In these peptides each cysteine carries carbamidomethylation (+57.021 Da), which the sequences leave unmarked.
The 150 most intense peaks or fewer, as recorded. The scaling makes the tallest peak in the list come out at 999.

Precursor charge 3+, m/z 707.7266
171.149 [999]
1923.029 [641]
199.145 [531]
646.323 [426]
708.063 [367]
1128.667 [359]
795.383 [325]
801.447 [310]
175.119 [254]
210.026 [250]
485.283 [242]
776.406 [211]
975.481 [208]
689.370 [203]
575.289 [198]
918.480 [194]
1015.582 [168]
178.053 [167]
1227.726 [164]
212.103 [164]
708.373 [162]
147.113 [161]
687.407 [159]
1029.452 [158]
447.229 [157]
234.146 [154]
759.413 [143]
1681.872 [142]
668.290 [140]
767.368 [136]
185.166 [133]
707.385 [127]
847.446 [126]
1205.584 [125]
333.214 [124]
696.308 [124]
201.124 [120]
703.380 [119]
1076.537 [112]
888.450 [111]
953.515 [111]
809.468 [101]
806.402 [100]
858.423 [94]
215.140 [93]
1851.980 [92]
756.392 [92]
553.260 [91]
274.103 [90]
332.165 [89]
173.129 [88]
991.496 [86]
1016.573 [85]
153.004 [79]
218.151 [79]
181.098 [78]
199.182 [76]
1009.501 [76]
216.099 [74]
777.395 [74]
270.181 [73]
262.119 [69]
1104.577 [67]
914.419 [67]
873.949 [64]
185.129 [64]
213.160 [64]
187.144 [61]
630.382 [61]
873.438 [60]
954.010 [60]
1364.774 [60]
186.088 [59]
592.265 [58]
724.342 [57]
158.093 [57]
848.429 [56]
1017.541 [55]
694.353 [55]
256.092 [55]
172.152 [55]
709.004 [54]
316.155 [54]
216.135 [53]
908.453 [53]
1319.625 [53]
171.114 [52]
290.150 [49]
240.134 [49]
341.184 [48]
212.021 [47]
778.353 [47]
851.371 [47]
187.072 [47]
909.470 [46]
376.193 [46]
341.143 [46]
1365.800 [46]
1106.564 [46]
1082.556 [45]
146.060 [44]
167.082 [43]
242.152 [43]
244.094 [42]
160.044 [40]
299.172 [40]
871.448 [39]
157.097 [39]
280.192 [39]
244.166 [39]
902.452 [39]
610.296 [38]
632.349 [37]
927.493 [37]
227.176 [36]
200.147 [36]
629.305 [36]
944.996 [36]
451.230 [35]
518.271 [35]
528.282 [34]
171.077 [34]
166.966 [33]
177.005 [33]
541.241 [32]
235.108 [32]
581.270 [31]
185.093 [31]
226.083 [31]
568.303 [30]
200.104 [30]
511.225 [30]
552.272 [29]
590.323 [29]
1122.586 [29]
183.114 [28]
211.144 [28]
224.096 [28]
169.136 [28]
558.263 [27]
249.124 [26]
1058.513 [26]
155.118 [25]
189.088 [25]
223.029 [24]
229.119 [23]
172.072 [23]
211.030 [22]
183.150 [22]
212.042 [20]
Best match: VVANTSNAHVLTINGPSIVSK, 99%
PTMs: none
Mass error: -0.5 ppm
Explained intensity: 30%
Source protein: ATPase family gene 2 protein (AFG2, P32794)
Taxon: Saccharomyces cerevisiae
Observed mass: 2120.158 Da
Peak identities:
m/z 147.113: y1 +K
m/z 234.146: y2 +S
m/z 333.214: y3 +V
m/z 630.382: y6 +PSI
m/z 687.407: y7 +G
m/z 801.447: y8 +N
m/z 1015.582: y10 +TI
m/z 1128.667: y11 +L
m/z 1227.726: y12 +V
m/z 1364.774: y13 +H
m/z 1851.980: y18
m/z 1923.029: y19 +A
m/z 199.145: b2 +VV
m/z 270.181: b3 +A
m/z 216.135: y2-18
m/z 215.140: y4-17^2
m/z 953.515: y19-17^2
m/z 171.149: a2
m/z 172.152: a2 13C
m/z 200.147: b2 13C
m/z 954.010: y19-17^2 13C

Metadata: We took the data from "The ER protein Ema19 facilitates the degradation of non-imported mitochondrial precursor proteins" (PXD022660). The study covers Chlamydomonas reinhardtii and Saccharomyces cerevisiae. Recorded for this sample: material: cell lysate; medium: full medium with 2% glucose; extract: GFP-Trap co-immunoprecipitation, on-bead tryptic digest. Digestion enzyme: trypsin. Note that the instrument was Q Exactive HF. Fragments with a clear isotope pattern were recalculated as singly charged ions.